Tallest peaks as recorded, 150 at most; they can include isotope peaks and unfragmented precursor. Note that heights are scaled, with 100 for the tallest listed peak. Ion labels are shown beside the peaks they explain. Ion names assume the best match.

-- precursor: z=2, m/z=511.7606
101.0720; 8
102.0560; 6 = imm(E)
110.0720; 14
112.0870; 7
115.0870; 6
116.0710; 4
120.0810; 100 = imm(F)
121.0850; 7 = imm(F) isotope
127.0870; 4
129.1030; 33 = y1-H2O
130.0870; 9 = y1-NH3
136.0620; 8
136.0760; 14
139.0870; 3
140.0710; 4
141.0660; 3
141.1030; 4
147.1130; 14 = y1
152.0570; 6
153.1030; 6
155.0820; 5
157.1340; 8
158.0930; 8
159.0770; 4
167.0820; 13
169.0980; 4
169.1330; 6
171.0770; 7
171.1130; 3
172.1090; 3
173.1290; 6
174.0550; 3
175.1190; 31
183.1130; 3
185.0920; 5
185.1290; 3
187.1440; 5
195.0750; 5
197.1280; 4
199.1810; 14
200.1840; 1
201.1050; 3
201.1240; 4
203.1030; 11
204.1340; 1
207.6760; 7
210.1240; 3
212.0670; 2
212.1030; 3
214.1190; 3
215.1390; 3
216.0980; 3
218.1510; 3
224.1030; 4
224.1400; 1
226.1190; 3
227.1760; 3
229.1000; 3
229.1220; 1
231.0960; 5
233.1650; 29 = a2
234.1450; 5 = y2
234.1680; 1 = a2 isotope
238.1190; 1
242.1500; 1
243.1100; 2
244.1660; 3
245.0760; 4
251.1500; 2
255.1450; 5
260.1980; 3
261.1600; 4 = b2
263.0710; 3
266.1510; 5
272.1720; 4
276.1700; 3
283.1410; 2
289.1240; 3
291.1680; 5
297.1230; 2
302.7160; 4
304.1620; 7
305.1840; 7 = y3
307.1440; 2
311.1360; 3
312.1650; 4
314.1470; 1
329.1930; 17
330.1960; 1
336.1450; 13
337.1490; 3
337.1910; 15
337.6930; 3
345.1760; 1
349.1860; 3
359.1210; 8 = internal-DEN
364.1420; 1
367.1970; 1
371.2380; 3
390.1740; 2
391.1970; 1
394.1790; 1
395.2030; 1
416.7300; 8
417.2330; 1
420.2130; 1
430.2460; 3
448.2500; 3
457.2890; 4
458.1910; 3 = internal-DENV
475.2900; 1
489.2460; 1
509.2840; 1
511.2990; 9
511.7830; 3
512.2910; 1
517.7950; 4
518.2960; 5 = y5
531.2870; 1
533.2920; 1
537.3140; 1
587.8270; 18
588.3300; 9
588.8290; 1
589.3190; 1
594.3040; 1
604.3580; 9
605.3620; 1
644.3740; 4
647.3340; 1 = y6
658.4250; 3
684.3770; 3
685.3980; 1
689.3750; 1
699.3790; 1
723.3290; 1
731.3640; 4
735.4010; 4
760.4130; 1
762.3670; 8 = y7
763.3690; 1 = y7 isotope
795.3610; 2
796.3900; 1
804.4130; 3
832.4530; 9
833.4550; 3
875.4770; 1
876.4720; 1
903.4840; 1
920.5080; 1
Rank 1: FLDENVASK - confident
Mods: none
Precursor mass error: -1.3 ppm
Share of listed intensity explained: 30%
Bonds covered: 6 of 8
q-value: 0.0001
Protein match: Acetyl-CoA carboxylase (NCU08535, Q7SBL5)
Species: Neurospora crassa
Measured neutral mass: 1021.507 Da
Stretches of unproven order: F1-L2, N5-V6

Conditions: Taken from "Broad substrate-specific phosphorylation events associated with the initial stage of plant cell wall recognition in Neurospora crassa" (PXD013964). The sample derives from Neurospora crassa. Protein cleavage by trypsin. Mass spectrometer: Q Exactive.